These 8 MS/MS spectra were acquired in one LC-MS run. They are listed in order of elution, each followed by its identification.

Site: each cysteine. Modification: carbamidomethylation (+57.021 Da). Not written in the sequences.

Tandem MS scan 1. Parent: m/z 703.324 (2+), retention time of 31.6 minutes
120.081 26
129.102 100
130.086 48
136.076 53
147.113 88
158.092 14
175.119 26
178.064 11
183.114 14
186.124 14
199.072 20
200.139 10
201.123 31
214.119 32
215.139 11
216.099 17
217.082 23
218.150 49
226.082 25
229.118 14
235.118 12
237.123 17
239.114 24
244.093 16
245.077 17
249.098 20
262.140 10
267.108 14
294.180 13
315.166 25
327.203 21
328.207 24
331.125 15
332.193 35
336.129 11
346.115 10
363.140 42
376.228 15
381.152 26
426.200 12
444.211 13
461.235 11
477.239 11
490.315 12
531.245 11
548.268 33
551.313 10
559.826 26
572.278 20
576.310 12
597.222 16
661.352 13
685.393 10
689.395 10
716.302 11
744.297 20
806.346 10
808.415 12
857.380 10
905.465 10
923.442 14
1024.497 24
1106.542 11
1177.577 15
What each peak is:
| m/z | ion |
|---|---|
| 120.081 | Imm-F |
| 129.102 | y1-H2O |
| 130.086 | y1-NH3 |
| 147.113 | y1 |
| 199.072 | TD-H2O internal |
| 200.139 | y2-H2O |
| 201.123 | y2-NH3 |
| 216.099 | a2 |
| 217.082 | TD internal |
| 218.150 | y2 |
| 226.082 | b2-H2O |
| 239.114 | HT internal |
| 244.093 | b2 |
| 249.098 | EH-H2O internal |
| 267.108 | EH internal |
| 315.166 | y3-NH3 |
| 331.125 | SEN internal |
| 332.193 | y3 |
| 363.140 | b3-H2O |
| 381.152 | b3 |
| 444.211 | y4-NH3 |
| 461.235 | y4 |
| 531.245 | y5-NH3 |
| 548.268 | y5 |
| 572.278 | y10-H2O^2+ |
| 597.222 | b5 |
| 661.352 | y6 |
| 716.302 | a6 |
| 744.297 | b6 |
| 808.415 | y7 |
| 857.380 | b7 |
| 923.442 | y8 |
| 1024.497 | y9 |
ID: NEHTDFISENAK at M+1
Estimated probability: 0.99
Chemical formula: C59H89N17O23; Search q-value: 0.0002; Taxon: Treponema denticola

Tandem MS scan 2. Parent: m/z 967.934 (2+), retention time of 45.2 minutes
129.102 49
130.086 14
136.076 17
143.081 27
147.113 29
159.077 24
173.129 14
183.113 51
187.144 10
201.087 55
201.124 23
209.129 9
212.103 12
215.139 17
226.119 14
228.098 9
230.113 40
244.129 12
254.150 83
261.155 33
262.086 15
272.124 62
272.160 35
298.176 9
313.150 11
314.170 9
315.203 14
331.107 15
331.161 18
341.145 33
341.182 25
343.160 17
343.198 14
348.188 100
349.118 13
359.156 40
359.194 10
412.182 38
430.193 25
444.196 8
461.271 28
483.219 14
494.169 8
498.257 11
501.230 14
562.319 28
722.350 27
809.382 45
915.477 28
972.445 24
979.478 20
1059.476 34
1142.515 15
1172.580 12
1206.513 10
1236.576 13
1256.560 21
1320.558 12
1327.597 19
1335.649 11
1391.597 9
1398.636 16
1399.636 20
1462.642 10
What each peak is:
| m/z | ion |
|---|---|
| 129.102 | y1-H2O |
| 130.086 | y1-NH3 |
| 136.076 | Imm-Y |
| 143.081 | AA internal |
| 147.113 | y1 |
| 159.077 | SA internal |
| 173.129 | a2 |
| 183.113 | b2-H2O |
| 187.144 | TI-CO internal |
| 201.087 | AE internal |
| 201.124 | b2 |
| 212.103 | SAA-H2O internal |
| 215.139 | TI internal |
| 230.113 | SAA internal |
| 244.129 | y2-NH3 |
| 254.150 | b3-H2O |
| 261.155 | y2 |
| 262.086 | NM[+15.9949] internal |
| 272.124 | AAE internal |
| 272.160 | b3 |
| 315.203 | a4 |
| 331.107 | NM[+15.9949]S-H2O internal |
| 331.161 | y3-NH3 |
| 343.160 | AAEA internal |
| 343.198 | b4 |
| 348.188 | y3 |
| 349.118 | NM[+15.9949]S internal |
| 359.156 | SAAE internal |
| 461.271 | y4 |
| 562.319 | y5 |
| 722.350 | y6 |
| 809.382 | y7 |
| 972.445 | y8 |
| 1059.476 | y9 |
| 1142.515 | y10-CH4SO |
| 1206.513 | y10 |
| 1256.560 | y11-CH4SO |
| 1320.558 | y11 |
| 1327.597 | y12-CH4SO |
| 1391.597 | y12 |
| 1398.636 | y13-CH4SO |
| 1399.636 | y13-CH4SO iso1 |
| 1462.642 | y13 |
ID: ISAAEAANM[+15.9949]SYSCTISNK at M+1
Estimated probability: 0.99
Chemical formula: C78H128N22O31S2; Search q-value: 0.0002; Taxon: Treponema denticola

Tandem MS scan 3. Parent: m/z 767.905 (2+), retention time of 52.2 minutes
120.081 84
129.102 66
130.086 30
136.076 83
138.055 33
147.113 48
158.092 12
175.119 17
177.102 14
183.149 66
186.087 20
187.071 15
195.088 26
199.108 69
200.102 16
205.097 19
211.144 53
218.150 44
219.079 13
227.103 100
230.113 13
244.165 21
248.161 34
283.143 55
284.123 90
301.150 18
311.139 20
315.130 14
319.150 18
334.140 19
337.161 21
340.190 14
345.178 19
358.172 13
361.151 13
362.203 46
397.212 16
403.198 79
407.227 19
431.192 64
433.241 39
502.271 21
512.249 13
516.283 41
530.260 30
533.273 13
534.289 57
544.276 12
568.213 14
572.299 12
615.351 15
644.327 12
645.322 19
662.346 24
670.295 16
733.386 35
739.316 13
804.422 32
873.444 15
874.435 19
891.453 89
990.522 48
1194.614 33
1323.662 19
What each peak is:
| m/z | ion |
|---|---|
| 120.081 | Imm-F |
| 129.102 | y1-H2O |
| 130.086 | y1-NH3 |
| 147.113 | y1 |
| 158.092 | AN-CO internal |
| 177.102 | GF-CO internal |
| 183.149 | a2 |
| 186.087 | AN internal |
| 187.071 | EG internal |
| 199.108 | PE-CO internal |
| 200.102 | AQ internal |
| 205.097 | GF internal |
| 211.144 | b2 |
| 227.103 | PE internal |
| 230.113 | QT internal |
| 248.161 | y2 |
| 284.123 | PEG internal |
| 301.150 | AQT internal |
| 334.140 | EGF internal |
| 340.190 | b3 |
| 345.178 | y3-NH3 |
| 358.172 | SAAQ internal |
| 362.203 | y3 |
| 397.212 | b4 |
| 431.192 | PEGF internal |
| 433.241 | y4 |
| 516.283 | y5-H2O |
| 530.260 | PEGFV internal |
| 534.289 | y5 |
| 544.276 | b5 |
| 645.322 | y6-NH3 |
| 662.346 | y6 |
| 733.386 | y7 |
| 804.422 | y8 |
| 873.444 | y9-H2O |
| 874.435 | y9-NH3 |
| 891.453 | y9 |
| 990.522 | y10 |
| 1194.614 | y12 |
| 1323.662 | y13 |
ID: LPEGFVSAAQTANTK at M+1
Estimated probability: 0.90
Chemical formula: C67H108N18O23; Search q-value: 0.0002; Taxon: Treponema denticola

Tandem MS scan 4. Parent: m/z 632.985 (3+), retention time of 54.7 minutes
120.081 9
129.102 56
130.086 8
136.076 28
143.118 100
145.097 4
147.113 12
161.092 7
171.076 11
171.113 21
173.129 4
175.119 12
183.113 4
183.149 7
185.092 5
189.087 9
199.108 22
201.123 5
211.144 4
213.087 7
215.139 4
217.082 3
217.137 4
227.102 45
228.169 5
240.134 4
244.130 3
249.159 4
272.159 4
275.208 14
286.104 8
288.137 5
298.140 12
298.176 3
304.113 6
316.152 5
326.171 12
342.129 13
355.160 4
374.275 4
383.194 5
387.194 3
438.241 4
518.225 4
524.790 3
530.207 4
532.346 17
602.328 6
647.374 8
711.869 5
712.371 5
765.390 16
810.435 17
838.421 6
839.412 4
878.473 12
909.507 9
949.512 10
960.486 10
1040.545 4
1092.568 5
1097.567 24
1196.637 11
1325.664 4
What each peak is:
| m/z | ion |
|---|---|
| 129.102 | y1-H2O |
| 130.086 | y1-NH3 |
| 136.076 | Imm-Y |
| 143.118 | a2 |
| 147.113 | y1 |
| 161.092 | TS-CO internal |
| 171.076 | TS-H2O internal |
| 171.113 | b2 |
| 173.129 | TV-CO internal |
| 183.113 | TV-H2O internal |
| 185.092 | DP-CO internal |
| 189.087 | TS internal |
| 199.108 | PE-CO internal |
| 201.123 | TV internal |
| 213.087 | DP internal |
| 215.139 | IT internal |
| 227.102 | PE internal |
| 228.169 | VK internal |
| 272.159 | b3 |
| 275.208 | y2 |
| 286.104 | TSD-H2O internal |
| 288.137 | VGM internal |
| 304.113 | TSD internal |
| 326.171 | PEV internal |
| 342.129 | DPE internal |
| 374.275 | y3 |
| 383.194 | PEVG internal |
| 532.346 | y5 |
| 647.374 | y6 |
| 711.869 | y13^2+ |
| 712.371 | y13^2+ iso1 |
| 810.435 | y7 |
| 909.507 | y8 |
| 1040.545 | y9 |
| 1097.567 | y10 |
| 1196.637 | y11 |
ID: GITSDPEVGMVYDGTVKK at M+1
Estimated probability: 0.99
Chemical formula: C82H134N20O29S; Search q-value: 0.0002; Taxon: Treponema denticola

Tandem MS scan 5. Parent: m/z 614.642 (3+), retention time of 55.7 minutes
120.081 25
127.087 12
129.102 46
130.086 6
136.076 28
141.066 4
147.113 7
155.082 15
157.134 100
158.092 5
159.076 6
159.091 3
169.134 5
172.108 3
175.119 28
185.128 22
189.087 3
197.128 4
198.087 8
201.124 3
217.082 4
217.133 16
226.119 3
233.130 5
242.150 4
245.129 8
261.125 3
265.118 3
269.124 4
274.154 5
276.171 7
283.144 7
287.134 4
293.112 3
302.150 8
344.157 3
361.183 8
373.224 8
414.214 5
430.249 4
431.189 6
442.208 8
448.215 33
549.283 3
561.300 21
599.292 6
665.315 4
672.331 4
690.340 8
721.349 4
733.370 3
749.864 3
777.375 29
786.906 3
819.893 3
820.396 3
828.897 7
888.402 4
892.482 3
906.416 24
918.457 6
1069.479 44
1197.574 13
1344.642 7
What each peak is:
| m/z | ion |
|---|---|
| 120.081 | Imm-F |
| 127.087 | GP-CO internal |
| 136.076 | Imm-Y |
| 141.066 | GT-H2O internal |
| 155.082 | GP internal |
| 157.134 | a2 |
| 158.092 | y1-NH3 |
| 159.076 | GT internal |
| 175.119 | y1 |
| 185.128 | b2 |
| 189.087 | ES-CO internal |
| 201.124 | IS internal |
| 217.082 | ES internal |
| 217.133 | PF-CO internal |
| 242.150 | b3 |
| 245.129 | PF internal |
| 265.118 | YE-CO internal |
| 276.171 | FK internal |
| 287.134 | y2-NH3 |
| 293.112 | YE internal |
| 302.150 | GPF internal |
| 344.157 | y3-NH3 |
| 361.183 | y3 |
| 373.224 | PFK internal |
| 431.189 | y4-NH3 |
| 448.215 | y4 |
| 561.300 | y5 |
| 599.292 | y10^2+ |
| 672.331 | y6-H2O |
| 690.340 | y6 |
| 721.349 | y12^2+ |
| 749.864 | y13^2+ |
| 777.375 | y7 |
| 819.893 | y15-H2O^2+ |
| 820.396 | y15-H2O^2+ iso1 |
| 828.897 | y15^2+ |
| 888.402 | y8-H2O |
| 906.416 | y8 |
| 1069.479 | y9 |
| 1197.574 | y10 |
| 1344.642 | y11 |
ID: AIGTGPFKYESEISGER at M+1
Estimated probability: 0.99
Chemical formula: C81H125N21O28; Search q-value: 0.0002; Taxon: Treponema denticola

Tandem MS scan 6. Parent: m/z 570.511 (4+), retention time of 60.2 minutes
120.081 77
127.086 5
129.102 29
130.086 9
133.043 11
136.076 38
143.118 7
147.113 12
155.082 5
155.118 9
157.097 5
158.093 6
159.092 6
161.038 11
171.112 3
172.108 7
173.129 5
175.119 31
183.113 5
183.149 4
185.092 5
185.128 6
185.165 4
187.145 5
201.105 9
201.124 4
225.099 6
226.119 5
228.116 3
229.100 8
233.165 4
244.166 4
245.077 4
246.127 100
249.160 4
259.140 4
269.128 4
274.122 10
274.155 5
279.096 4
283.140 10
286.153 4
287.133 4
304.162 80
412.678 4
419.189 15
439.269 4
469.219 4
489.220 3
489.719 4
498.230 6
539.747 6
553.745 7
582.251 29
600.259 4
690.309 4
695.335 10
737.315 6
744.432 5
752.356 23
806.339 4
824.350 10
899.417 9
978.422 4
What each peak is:
| m/z | ion |
|---|---|
| 120.081 | Imm-F |
| 127.086 | PG-CO internal |
| 133.043 | a1 |
| 136.076 | Imm-Y |
| 143.118 | GL-CO internal |
| 155.082 | PG internal |
| 157.097 | PS-CO internal |
| 158.093 | y1-NH3 |
| 171.112 | GL internal |
| 175.119 | y1 |
| 185.092 | PS internal |
| 225.099 | SH internal |
| 245.077 | DE internal |
| 246.127 | a2 |
| 274.122 | b2 |
| 279.096 | YD internal |
| 283.140 | PGQ internal |
| 286.153 | y2-H2O |
| 287.133 | y2-NH3 |
| 304.162 | y2 |
| 419.189 | y3 |
| 469.219 | y12^3+ |
| 582.251 | y4 |
| 600.259 | PSHFM internal |
| 690.309 | b12^2+ |
| 695.335 | y5 |
| 737.315 | PSHFMH internal |
| 752.356 | y6 |
| 899.417 | y7 |
ID: CIPSHFMHSPGQFGLYDER at M+1
Estimated probability: 0.99
Chemical formula: C101H144N28O29S2; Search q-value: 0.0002; Taxon: Treponema denticola

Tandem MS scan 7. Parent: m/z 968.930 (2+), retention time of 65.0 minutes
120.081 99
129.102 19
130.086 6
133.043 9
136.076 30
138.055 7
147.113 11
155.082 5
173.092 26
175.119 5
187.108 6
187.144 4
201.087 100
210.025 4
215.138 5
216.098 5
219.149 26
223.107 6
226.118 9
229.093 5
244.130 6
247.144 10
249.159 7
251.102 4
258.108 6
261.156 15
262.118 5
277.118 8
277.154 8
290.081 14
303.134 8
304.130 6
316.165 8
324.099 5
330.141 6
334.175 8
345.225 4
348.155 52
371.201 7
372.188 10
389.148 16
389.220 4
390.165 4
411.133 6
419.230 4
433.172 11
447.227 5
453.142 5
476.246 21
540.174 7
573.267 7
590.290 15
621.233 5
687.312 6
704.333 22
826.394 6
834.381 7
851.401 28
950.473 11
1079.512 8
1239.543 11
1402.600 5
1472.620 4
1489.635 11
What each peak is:
| m/z | ion |
|---|---|
| 120.081 | Imm-F |
| 129.102 | y1-H2O |
| 130.086 | y1-NH3 |
| 133.043 | Imm-C(cam) |
| 136.076 | Imm-Y |
| 147.113 | y1 |
| 173.092 | a2 |
| 187.108 | VS internal |
| 201.087 | b2 |
| 216.098 | SQ internal |
| 219.149 | FV-CO internal |
| 223.107 | SY-CO internal |
| 229.093 | NN internal |
| 244.130 | y2-NH3 |
| 247.144 | FV internal |
| 251.102 | SY internal |
| 261.156 | y2 |
| 262.118 | FN internal |
| 277.118 | EF internal |
| 290.081 | CE internal |
| 316.165 | FVS-H2O internal |
| 324.099 | YC internal |
| 330.141 | b3-H2O |
| 334.175 | FVS internal |
| 348.155 | b3 |
| 371.201 | y3-H2O |
| 372.188 | y3-NH3 |
| 389.148 | CEV internal |
| 411.133 | SYC internal |
| 419.230 | a4 |
| 447.227 | b4 |
| 453.142 | YCE internal |
| 476.246 | y4 |
| 540.174 | SYCE internal |
| 573.267 | y5-NH3 |
| 590.290 | y5 |
| 687.312 | y6-NH3 |
| 704.333 | y6 |
| 834.381 | y7-NH3 |
| 851.401 | y7 |
| 950.473 | y8 |
| 1079.512 | y9 |
| 1239.543 | y10 |
| 1402.600 | y11 |
| 1472.620 | y12-NH3 |
| 1489.635 | y12 |
ID: AEFVSYCEVFNNSQNK at M+1
Estimated probability: 0.99
Chemical formula: C84H122N22O29S; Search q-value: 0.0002; Taxon: Treponema denticola

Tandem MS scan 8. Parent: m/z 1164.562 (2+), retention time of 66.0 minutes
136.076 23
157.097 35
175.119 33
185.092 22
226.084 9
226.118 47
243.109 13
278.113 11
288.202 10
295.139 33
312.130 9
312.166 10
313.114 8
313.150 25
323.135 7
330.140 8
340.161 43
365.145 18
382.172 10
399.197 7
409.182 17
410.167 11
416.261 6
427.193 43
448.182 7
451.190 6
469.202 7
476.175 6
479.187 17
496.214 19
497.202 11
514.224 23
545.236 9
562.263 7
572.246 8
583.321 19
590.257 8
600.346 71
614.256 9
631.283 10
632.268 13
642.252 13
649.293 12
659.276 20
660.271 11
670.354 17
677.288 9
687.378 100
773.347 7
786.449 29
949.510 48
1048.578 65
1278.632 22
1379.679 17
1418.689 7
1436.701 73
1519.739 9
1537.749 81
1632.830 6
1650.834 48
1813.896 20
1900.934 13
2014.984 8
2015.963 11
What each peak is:
| m/z | ion |
|---|---|
| 136.076 | Imm-Y |
| 157.097 | a2 |
| 175.119 | y1 |
| 185.092 | b2 |
| 226.118 | PQ internal |
| 243.109 | QN internal |
| 288.202 | y2 |
| 295.139 | b3-H2O |
| 312.130 | QNS-H2O internal |
| 313.150 | b3 |
| 330.140 | QNS internal |
| 340.161 | PQN internal |
| 365.145 | NSY internal |
| 399.197 | a4 |
| 409.182 | b4-H2O |
| 410.167 | b4-NH3 |
| 416.261 | y3 |
| 427.193 | b4 |
| 496.214 | b5-H2O |
| 497.202 | b5-NH3 |
| 514.224 | b5 |
| 583.321 | y5-NH3 |
| 590.257 | PQNSY internal |
| 600.346 | y5 |
| 649.293 | a6 |
| 659.276 | b6-H2O |
| 670.354 | y6-NH3 |
| 677.288 | b6 |
| 687.378 | y6 |
| 773.347 | b7-NH3 |
| 786.449 | y7 |
| 949.510 | y8 |
| 1048.578 | y9 |
| 1278.632 | y11 |
| 1379.679 | y12 |
| 1418.689 | y13-H2O |
| 1436.701 | y13 |
| 1519.739 | y14-H2O |
| 1537.749 | y14 |
| 1632.830 | y15-H2O |
| 1650.834 | y15 |
| 1813.896 | y16 |
| 1900.934 | y17 |
| 2014.984 | y18 |
ID: SPQNSYLTGTDDVYVSPSQIR at M+1
Estimated probability: 0.99
Chemical formula: C100H155N27O37; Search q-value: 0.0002; Taxon: Treponema denticola

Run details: The material is from Treponema denticola ATCC 35405. SDS-PAGE for 6 min, in-gel trypsin digestion, Orbitrap (Q Exactive) LC-MS/MS, label-free quantification with MaxQuant. Experimental condition: strain: ATCC 35405. Cleavage enzyme: trypsin. Instrument: Q Exactive.